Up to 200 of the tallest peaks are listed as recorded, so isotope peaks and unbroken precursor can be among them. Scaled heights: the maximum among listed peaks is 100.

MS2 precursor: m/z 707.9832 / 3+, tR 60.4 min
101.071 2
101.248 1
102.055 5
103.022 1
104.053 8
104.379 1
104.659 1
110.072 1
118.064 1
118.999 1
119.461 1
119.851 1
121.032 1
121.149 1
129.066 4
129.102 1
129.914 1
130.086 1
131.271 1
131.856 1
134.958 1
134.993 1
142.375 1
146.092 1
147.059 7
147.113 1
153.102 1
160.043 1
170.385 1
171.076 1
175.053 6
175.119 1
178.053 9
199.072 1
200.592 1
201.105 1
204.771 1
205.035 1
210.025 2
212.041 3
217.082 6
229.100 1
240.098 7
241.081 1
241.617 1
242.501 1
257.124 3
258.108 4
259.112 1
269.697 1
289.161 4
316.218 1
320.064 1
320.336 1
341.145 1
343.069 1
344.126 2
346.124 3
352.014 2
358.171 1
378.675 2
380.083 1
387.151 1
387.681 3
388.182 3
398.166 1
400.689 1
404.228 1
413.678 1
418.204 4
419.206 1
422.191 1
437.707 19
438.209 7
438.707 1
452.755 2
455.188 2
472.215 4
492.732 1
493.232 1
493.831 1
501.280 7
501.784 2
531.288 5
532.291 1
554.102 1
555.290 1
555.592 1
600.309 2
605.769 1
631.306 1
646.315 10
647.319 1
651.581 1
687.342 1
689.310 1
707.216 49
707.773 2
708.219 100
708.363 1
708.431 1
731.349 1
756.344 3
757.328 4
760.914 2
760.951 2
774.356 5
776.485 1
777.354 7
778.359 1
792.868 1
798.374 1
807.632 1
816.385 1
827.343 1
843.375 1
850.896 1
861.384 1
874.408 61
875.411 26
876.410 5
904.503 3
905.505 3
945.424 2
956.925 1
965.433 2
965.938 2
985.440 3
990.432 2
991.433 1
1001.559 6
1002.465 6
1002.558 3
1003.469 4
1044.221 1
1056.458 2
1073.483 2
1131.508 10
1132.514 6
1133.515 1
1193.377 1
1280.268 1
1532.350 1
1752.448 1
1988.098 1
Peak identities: 175.12 (y1 +R); 289.16 (y2 +N); 418.20 (y3 +E); 531.29 (y4 +L); 646.32 (y5 +D); 777.35 (y6 +M); 874.41 (y7 +P); 437.71 (y7++); 1002.47 (y8 +Q); 1131.51 (y9 +E); 985.44 (y8-NH3); 492.73 (y8-H2O++); 241.08 (b2-H2O); 199.07 (internal SE-H2O); 201.11 (internal PM-CO); 217.08 (internal SE); 229.10 (internal PM); 240.10 (internal EQ-H2O); 258.11 (internal EQ); 344.13 (internal PMD); 346.12 (internal SEE); 387.15 (internal EEQ); 101.07 (imm Q); 102.06 (imm E); 104.05 (imm M); 259.11 (internal EQ M+1); 419.21 (y3 M+1); 438.21 (y7++ M+1); 438.71 (y7++ M+2); 493.23 (y8-H2O++ M+1); 532.29 (y4 M+1); 647.32 (y5 M+1); 778.36 (y6 M+1); 875.41 (y7 M+1); 876.41 (y7 M+2); 1003.47 (y8 M+1); 1132.51 (y9 M+1); 1133.52 (y9 M+2)
Plausible peptides:
1. [Acetyl]-ESEKMKSEEQPMDLENR [55%]
2. ESEKMK[Acetyl]SEEQPMDLENR [25%]
3. ESEK[Acetyl]MKSEEQPMDLENR [20%]
The fragments leave the site open.
Taxon: Homo sapiens

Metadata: Sample from Homo sapiens. The sample: strain: U2OS; material: cells; extract: SUMO-modified peptides enriched; method: Q Exactive HF, unfractionated; fraction: unfractionated. Digestion was done with trypsin. Fragmentation type: HCD.